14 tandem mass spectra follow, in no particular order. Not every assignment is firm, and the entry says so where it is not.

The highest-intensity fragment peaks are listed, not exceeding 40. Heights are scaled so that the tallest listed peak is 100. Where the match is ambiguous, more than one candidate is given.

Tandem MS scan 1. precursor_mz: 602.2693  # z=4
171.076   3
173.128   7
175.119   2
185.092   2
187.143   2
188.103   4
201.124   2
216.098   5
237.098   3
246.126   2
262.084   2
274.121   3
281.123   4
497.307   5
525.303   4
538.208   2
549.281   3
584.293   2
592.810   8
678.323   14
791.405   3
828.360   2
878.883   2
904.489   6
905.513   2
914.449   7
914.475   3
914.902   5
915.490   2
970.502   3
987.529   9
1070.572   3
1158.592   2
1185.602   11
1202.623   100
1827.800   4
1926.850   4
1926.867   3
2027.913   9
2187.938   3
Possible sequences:
#1 LC(+57.02)TVATLRE(+57.02)TYGEMADC(+57.02)C(+57.02)AK	doubtful
#2 (+57.02)-LC(+57.02)TVATLRETYGEMADC(+57.02)C(+57.02)AK	doubtful
Measured neutral mass: 2405.048 Da
Identified fragments (best match):
201.124	y2-NH3
246.126	a2
262.084	int(C(+57.02)T)
274.121	b2
538.208	y4
592.810	b10-H2O²⁺
915.490	b8
1185.602	b10-NH3
1202.623	b10

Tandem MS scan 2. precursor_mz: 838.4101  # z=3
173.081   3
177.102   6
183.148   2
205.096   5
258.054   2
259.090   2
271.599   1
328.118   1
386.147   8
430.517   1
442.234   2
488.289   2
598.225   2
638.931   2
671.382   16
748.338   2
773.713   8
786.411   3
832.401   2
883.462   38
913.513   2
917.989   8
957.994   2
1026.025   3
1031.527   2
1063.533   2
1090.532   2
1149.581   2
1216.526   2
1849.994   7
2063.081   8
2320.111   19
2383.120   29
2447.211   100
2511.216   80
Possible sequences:
#1 GFEESEPLTGFLTTVPDGPTQLR with a sodium ion in place of a proton (+21.982 Da); the site is not settled	tentative
Measured neutral mass: 2512.208 Da
Identified fragments:
177.102	a2
205.096	b2
442.234	y8²⁺
671.382	y6
786.411	y7
832.401	precursor-H2O³⁺
883.462	y8
1026.025	y19²⁺
1090.532	y20²⁺
1216.526	b11

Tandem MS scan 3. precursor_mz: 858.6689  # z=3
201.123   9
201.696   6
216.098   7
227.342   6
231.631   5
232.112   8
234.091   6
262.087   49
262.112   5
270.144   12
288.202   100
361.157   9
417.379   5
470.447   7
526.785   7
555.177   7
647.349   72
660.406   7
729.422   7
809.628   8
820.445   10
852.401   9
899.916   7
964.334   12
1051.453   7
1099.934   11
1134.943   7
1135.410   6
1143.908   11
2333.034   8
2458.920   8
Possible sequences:
#1 NTC(+57.02)NHDEDTWVEC(+57.02)EDPFDLR + a sodium ion in place of a proton (+21.982 Da) (site open)	tentative
Measured neutral mass: 2572.985 Da
Identified fragments:
216.098	b2
234.091	int(TC(+57.02)-CO)
262.087	int(TC(+57.02))
288.202	y2
555.177	b9²⁺
647.349	y5
964.334	b15²⁺
1051.453	y8
1099.934	y17²⁺
1143.908	b18²⁺

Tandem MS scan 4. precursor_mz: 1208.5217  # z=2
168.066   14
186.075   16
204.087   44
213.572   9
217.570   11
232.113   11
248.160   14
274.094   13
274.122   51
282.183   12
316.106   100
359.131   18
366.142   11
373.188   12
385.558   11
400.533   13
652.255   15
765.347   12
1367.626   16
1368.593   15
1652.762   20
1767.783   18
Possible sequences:
#1 IC(+57.02)VC(+57.02)DN(+0.98)GKVLC(+57.02)DDVIC(+57.02)DETK selected as M+2	fairly confident
Chemical formula: C96H160N26O38S4
Share of listed intensity explained: 23%
Organism: Homo sapiens
Measured neutral mass: 2415.029 Da (M+2 peak)
Identified fragments:
248.160	y2
274.122	b2
373.188	b3
652.255	y5
765.347	y6

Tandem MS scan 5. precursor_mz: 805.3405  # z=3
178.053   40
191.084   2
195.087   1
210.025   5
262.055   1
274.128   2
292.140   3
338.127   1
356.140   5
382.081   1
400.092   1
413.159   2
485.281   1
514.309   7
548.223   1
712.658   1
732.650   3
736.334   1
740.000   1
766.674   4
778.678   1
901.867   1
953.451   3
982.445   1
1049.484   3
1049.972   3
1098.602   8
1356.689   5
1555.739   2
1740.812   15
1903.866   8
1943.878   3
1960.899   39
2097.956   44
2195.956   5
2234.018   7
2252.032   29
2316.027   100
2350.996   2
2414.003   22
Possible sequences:
#1 M(+15.99)AHGYGEES(+79.97)EEERGLEPGKGR	leaning
Measured neutral mass: 2413.000 Da
Identified fragments:
191.084	a2
292.140	b3-CH4SO
338.127	b3-H2O
356.140	b3
413.159	b4
485.281	y9²⁺
514.309	y5
732.650	y19³⁺
901.867	b16-H3PO4²⁺
1049.484	y19-H3PO4²⁺
1098.602	y10
1356.689	y12
1740.812	y16-H3PO4
1903.866	y17-H3PO4
1960.899	y18-H3PO4
2097.956	y19-H3PO4
2195.956	y19
2414.003	precursor

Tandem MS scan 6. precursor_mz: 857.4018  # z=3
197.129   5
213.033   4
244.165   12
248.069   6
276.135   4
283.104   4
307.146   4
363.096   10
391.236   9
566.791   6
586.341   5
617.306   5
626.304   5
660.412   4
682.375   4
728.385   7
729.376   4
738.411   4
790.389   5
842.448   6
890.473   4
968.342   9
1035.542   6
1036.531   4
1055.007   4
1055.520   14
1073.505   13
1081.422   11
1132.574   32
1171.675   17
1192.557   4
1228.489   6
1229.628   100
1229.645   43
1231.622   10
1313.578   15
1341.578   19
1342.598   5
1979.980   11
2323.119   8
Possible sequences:
#1 SC(+57.02)DVESNPGIFLPPGTQAEFNLR, carrying a sodium ion in place of a proton (+21.982 Da) at an undetermined site	tentative
Measured neutral mass: 2569.184 Da
Identified fragments:
248.069	b2
363.096	b3
566.791	y10²⁺
968.342	b9
1055.007	y19²⁺
1081.422	b10
1132.574	y10
1228.489	b11
1229.628	y11
1313.578	a12
1341.578	b12
2323.119	y21

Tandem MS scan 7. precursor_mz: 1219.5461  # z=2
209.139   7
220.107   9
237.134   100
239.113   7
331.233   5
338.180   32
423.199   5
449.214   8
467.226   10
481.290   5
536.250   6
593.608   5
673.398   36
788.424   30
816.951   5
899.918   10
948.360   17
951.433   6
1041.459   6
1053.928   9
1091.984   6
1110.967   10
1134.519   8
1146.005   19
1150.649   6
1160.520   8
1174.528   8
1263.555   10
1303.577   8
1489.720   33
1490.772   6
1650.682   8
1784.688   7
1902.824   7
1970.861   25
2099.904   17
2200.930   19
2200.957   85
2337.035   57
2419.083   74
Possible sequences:
#1 HTVEFNQVAM(+15.99)ANSDGSEAMLNR selected as M+1	tentative
#2 HTVEFNQVAMANSDGSEAM(+15.99)LNR selected as M+1	doubtful
Measured neutral mass: 2437.078 Da (M+1 peak)
Identified fragments (best match):
239.113	b2
338.180	b3
449.214	b4-H2O
467.226	b4
1041.459	y19-H2O²⁺
1970.861	y18
2099.904	y19

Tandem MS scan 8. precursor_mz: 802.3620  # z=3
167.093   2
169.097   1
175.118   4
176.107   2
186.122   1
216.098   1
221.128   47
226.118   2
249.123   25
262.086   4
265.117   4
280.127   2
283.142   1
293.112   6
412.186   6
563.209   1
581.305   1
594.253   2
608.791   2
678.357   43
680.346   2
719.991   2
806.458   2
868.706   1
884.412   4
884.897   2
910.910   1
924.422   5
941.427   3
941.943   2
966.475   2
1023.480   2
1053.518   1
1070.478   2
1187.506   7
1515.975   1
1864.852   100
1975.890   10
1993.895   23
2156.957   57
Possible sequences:
#1 TFYEPGEEITYSC(+57.02)KPGYVSR, carrying a sodium ion in place of a proton (+21.982 Da) at an undetermined site	fairly confident
Organism: Homo sapiens
Measured neutral mass: 2404.064 Da
Identified fragments:
175.118	y1
221.128	a2
249.123	b2
265.117	int(TY)
293.112	int(YE)
412.186	b3
581.305	y5
608.791	y10²⁺
678.357	y6
806.458	y7
884.412	y15²⁺
924.422	y16-NH3²⁺
966.475	y8
1053.518	y9
1070.478	y18-NH3²⁺
1864.852	y16
1975.890	y17-H2O
1993.895	y17
2156.957	y18

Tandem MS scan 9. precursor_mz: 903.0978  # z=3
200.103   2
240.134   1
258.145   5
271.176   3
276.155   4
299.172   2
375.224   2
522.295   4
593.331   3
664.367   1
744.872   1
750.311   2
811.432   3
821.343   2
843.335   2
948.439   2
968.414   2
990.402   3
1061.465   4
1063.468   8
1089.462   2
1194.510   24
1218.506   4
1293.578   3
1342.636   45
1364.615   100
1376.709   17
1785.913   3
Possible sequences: none found
Measured neutral mass: 2706.272 Da

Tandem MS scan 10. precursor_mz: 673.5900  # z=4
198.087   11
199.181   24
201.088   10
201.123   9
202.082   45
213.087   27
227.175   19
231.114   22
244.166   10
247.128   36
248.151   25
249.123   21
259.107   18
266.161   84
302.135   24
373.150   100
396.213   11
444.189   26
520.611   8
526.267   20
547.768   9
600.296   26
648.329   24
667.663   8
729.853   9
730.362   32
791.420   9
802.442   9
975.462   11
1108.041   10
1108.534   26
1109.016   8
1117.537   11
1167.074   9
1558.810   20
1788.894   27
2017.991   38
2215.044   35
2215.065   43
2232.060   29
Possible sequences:
#1 HKPWLEPTYHGIVTENDNTVLLD	fairly confident
Chemical formula: C122H183N31O38
Share of listed intensity explained: 37%
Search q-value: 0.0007
Organism: Homo sapiens
Measured neutral mass: 2690.331 Da
Identified fragments:
247.128	y2
248.151	b2-H2O
266.161	b2
396.213	b6²⁺
526.267	int(PWLE)
791.420	b6
1108.041	b19-H2O²⁺
1108.534	b19-NH3²⁺
1558.810	b13
1788.894	b15
2017.991	b17
2215.065	b19-H2O

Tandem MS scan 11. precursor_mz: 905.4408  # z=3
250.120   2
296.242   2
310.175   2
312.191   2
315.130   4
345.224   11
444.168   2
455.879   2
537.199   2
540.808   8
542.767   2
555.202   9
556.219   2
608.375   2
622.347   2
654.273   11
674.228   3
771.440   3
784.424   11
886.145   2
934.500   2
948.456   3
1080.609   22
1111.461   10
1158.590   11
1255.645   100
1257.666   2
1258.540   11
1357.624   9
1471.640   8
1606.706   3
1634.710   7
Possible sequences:
#1 C(+57.02)PFPSRPDN(-17.03)GFVNYPAKPTLYYK	doubtful
Measured neutral mass: 2713.301 Da
Identified fragments:
310.175	y2
312.191	int(PTL)
540.808	y9²⁺
608.375	int(PAKPTL)
622.347	y10²⁺
784.424	y6
1080.609	y9
1111.461	b10
1258.540	b11
1471.640	b13
1606.706	a14
1634.710	b14

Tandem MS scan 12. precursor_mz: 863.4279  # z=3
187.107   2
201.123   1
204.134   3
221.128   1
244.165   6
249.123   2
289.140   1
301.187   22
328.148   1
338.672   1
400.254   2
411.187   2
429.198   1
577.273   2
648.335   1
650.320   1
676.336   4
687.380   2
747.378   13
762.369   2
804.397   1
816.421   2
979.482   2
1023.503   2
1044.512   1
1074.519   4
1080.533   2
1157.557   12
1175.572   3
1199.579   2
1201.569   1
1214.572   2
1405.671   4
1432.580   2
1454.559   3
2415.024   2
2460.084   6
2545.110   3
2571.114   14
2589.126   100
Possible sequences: none found
Measured neutral mass: 2587.262 Da

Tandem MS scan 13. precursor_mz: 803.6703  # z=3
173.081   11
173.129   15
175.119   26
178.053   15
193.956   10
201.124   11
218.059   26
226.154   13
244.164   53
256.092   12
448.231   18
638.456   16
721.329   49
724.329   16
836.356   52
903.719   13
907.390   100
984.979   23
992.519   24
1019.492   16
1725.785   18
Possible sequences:
#1 GC(+57.02)EPSC(+57.02)LTYGQTFADGTDLC(+57.02)R selected as M+1	fairly confident
Chemical formula: C98H150N28O37S3
Share of listed intensity explained: 51%
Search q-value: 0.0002
Organism: Homo sapiens
Measured neutral mass: 2407.989 Da (M+1 peak)
Identified fragments:
175.119	y1
218.059	b2
448.231	y3
721.329	y6
836.356	y7
907.390	y8

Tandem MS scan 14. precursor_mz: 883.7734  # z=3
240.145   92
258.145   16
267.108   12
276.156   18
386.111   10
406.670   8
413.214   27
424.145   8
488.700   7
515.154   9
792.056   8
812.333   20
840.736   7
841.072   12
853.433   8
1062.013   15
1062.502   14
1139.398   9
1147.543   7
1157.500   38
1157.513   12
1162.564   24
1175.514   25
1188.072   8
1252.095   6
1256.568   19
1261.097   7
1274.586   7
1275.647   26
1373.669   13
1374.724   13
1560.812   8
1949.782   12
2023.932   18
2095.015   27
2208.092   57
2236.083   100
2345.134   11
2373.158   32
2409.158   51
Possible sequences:
#1 LELEMAKELKKPNEDM(+15.99)C(+57.02)LADQK	doubtful
#2 RQTEQRVSLLEDTTSAYQEHEK selected as M+1	doubtful
Measured neutral mass: 2648.298 Da
Identified fragments (best match):
258.145	y2-NH3
853.433	y14²⁺
1147.543	y19²⁺
1188.072	b20²⁺
1252.095	b21²⁺

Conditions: Organism(s): Homo sapiens. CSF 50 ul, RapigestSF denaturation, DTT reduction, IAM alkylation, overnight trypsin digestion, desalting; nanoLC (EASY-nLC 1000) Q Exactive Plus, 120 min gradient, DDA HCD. Peptides were generated by digestion with trypsin. The software merged each recognised isotope cluster into one peak at charge 1.